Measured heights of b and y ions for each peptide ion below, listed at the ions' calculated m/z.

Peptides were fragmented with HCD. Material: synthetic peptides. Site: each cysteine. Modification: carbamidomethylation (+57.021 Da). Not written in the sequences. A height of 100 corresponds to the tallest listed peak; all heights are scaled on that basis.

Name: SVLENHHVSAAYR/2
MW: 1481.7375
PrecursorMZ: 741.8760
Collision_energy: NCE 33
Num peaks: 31
175.119 23 y1
187.108 34 b2
300.192 16 b3
338.182 6 y2
402.212 12 y7^2+
409.219 10 y3
429.234 7 b4
470.741 23 y8^2+
480.257 11 y4
527.763 20 y9^2+
537.770 2 b10^2+
543.277 3 b5
567.289 59 y5
573.289 3 b11^2+
592.284 18 y10^2+
648.826 57 y11^2+
654.820 1 b12^2+
666.357 61 y6
680.336 20 b6
698.360 5 y12^2+
803.416 100 y7
817.395 18 b7
916.464 12 b8
940.475 33 y8
1003.496 2 b9
1054.518 30 y9
1074.533 3 b10
1145.570 4 b11
1183.560 19 y10
1296.644 11 y11
1308.633 3 b12

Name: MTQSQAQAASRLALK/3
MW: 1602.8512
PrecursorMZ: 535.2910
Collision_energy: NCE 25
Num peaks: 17
147.113 3 y1
233.095 18 b2
260.197 1 y2
361.154 2 b3
379.748 1 y7^2+
415.266 2 y8^2+
448.186 2 b4
479.296 3 y9^2+
514.814 12 y10^2+
576.245 1 b5
578.844 10 y11^2+
622.359 63 y12^2+
686.389 100 y13^2+
736.913 69 y14^2+
758.488 1 y7
829.525 2 y8
957.584 1 y9

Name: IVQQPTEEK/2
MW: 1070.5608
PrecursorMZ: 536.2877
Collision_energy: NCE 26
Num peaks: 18
147.113 3 y1
213.160 49 b2
276.155 7 y2
302.153 7 y5^2+
341.218 23 b3
366.182 1 y6^2+
405.198 3 y3
430.211 45 y7^2+
469.277 10 b4
479.746 16 y8^2+
506.246 3 y4
603.298 80 y5
667.377 1 b6
731.357 31 y6
796.420 1 b7
859.416 100 y7
925.463 1 b8
958.484 20 y8

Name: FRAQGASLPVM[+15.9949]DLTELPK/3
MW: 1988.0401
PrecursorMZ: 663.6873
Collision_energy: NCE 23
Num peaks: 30
147.113 1 y1
244.166 10 y2
304.177 1 b2
357.250 3 y3
359.685 4 b7^2+
416.227 7 b8^2+
464.754 10 b9^2+
481.747 6 y8^2+
486.292 2 y4
503.272 1 b4
514.288 4 b10^2+
560.294 1 b5
579.807 100 y10^2+
587.340 6 y5
587.805 4 b11^2+
631.331 3 b6
636.349 6 y11^2+
645.319 4 b12^2+
701.861 2 b13^2+
718.363 16 b7
743.895 1 y14^2+
752.385 1 b14^2+
815.451 11 y7
816.906 3 b15^2+
831.447 57 b8
873.448 3 b16^2+
962.486 17 y8
1027.568 4 b10
1061.555 4 y9
1158.608 26 y10

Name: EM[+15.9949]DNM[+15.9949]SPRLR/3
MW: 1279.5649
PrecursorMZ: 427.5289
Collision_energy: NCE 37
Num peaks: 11
175.119 90 y1
222.656 2 y3^2+
271.182 98 y4^2+
277.085 2 b2
288.203 28 y2
314.698 100 y5^2+
388.216 46 y6^2+
445.237 74 y7^2+
502.751 75 y8^2+
541.357 20 y4
628.389 14 y5

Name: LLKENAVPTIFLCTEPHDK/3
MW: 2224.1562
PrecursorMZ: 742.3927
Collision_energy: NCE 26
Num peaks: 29
147.113 19 y1
227.175 11 b2
262.140 7 y2
384.734 5 b7^2+
443.690 15 y7^2+
483.785 11 b9^2+
496.251 72 y4
500.232 22 y8^2+
540.327 26 b10^2+
573.766 31 y9^2+
613.861 14 b11^2+
625.294 18 y5
630.308 14 y10^2+
669.393 30 b6
670.403 8 b12^2+
726.342 49 y6
729.358 91 y12^2+
768.461 89 b7
778.893 4 y13^2+
814.411 5 y14^2+
886.372 100 y7
935.954 7 y16^2+
966.562 26 b9
999.456 63 y8
1000.001 13 y17^2+
1079.646 22 b10
1146.525 55 y9
1226.714 14 b11
1457.709 19 y12

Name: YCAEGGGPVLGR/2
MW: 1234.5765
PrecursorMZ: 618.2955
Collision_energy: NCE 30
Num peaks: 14
175.119 3 y1
232.140 10 y2
324.101 36 b2
345.224 7 y3
395.138 12 b3
524.181 4 b4
536.764 6 y11^2+
541.346 6 y5
598.367 7 y6
655.389 13 y7
712.410 57 y8
841.453 44 y9
912.490 100 y10
1072.520 6 y11

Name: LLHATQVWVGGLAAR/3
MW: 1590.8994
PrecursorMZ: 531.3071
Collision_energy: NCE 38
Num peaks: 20
175.119 15 y1
215.642 1 y4^2+
227.175 1 b2
246.156 3 y2
268.663 1 b5^2+
317.193 7 y3
332.692 1 b6^2+
364.234 16 b3
430.277 3 y4
435.271 10 b4
475.266 1 b8^2+
487.299 13 y5
536.319 8 b5
544.320 100 y6
643.389 39 y7
664.378 20 b6
763.446 21 b7
829.468 9 y8
928.536 1 y9
949.525 2 b8

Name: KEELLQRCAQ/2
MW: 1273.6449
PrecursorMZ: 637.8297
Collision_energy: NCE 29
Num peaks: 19
147.076 60 y1
218.114 5 y2
258.145 24 b2
378.144 5 y3
387.187 22 b3
449.261 4 b7^2+
500.271 20 b4
529.277 19 b8^2+
534.245 32 y4
564.795 100 b9^2+
613.356 20 b5
662.304 69 y5
741.414 8 b6
775.388 69 y6
888.472 51 y7
897.515 6 b7
1017.515 83 y8
1128.583 18 b9
1146.557 78 y9

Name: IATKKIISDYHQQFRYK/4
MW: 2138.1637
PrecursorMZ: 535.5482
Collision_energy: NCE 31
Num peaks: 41
147.113 12 y1
185.128 23 b2
271.687 1 b5^2+
286.176 1 b3
310.176 3 y2
328.229 4 b6^2+
336.179 1 y7^3+
384.771 3 b7^2+
390.533 2 y8^3+
414.271 1 b4
435.235 6 y6^2+
457.886 1 y10^3+
466.277 4 y3
466.930 2 b12^3+
485.800 4 b9^2+
495.581 2 y11^3+
503.764 19 y7^2+
533.276 1 y12^3+
542.366 14 b5
575.974 6 y13^3+
585.296 50 y8^2+
610.672 2 b15^3+
613.346 14 y4
618.672 14 y14^3+
635.861 5 b11^2+
642.810 9 y9^2+
652.355 48 y15^3+
655.450 12 b6
665.027 3 b16^3+
676.034 100 y16^3+
686.326 53 y10^2+
741.404 14 y5
742.868 34 y11^2+
799.410 30 y12^2+
863.457 28 y13^2+
869.463 14 y6
927.505 3 y14^2+
1006.522 2 y7
1133.656 1 b10
1169.585 1 y8
1371.644 1 y10

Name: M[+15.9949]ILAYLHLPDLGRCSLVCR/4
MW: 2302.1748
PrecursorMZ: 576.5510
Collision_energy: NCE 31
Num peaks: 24
175.119 3 y1
261.127 9 b2
374.211 6 b3
429.731 4 b7^2+
444.889 7 y11^3+
486.273 1 b8^2+
504.247 2 y8^2+
528.270 13 y13^3+
560.789 47 y9^2+
565.964 5 y14^3+
608.311 2 b5
618.303 4 y10^2+
620.319 6 y15^3+
643.998 13 y16^3+
666.829 100 y11^2+
681.692 17 y17^3+
719.387 3 y18^3+
721.395 5 b6
723.371 27 y12^2+
791.901 19 y13^2+
848.443 5 y14^2+
858.454 2 b7
929.974 3 y15^2+
965.493 3 y16^2+